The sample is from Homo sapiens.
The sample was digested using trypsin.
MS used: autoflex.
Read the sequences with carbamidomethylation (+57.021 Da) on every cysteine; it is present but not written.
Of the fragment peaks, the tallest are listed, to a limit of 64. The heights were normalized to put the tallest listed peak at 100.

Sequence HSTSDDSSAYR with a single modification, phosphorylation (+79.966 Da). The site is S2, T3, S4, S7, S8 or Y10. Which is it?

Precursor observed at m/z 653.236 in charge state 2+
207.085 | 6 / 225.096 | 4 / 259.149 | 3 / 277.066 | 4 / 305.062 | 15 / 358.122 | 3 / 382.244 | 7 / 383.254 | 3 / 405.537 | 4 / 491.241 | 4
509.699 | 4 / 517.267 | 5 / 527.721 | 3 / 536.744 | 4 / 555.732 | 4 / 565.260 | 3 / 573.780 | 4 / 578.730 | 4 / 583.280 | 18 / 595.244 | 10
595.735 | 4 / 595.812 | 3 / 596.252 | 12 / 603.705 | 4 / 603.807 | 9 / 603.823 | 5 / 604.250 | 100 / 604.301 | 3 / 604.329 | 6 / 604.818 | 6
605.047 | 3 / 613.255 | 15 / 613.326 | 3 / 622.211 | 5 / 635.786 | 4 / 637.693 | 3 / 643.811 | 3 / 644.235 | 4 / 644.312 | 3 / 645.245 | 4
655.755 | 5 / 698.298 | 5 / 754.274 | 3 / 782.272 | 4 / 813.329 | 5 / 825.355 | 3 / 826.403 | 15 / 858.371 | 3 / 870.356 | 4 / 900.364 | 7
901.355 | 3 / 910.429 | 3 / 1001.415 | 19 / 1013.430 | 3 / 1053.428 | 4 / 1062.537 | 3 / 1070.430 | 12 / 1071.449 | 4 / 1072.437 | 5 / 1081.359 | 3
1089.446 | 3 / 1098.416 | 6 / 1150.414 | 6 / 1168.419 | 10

Modified at S2: HS(+79.97)TSDDSSAYR. Ion evidence (b2 at 305.062 and y9 at 1001.415) fits S2, not T3. Supporting ion data: b2 at 305.062, y8 at 900.364 and y9 at 1001.415. Fit: S2, not S4. The observation of b2 at 305.062, y5 at 583.280 and y9 at 1001.415 is consistent with S2 and inconsistent with S7.

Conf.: high
Matched peaks: 207.085 = b2-98, 277.066 = a2, 305.062 = b2, 565.260 = y5-18, 583.280 = y5, 604.250 = precursor-98^2, 644.235 = precursor-18^2, 698.298 = y6, 813.329 = y7, 900.364 = y8, 1001.415 = y9, 1070.430 = y10-98, 1150.414 = y10-18, 1168.419 = y10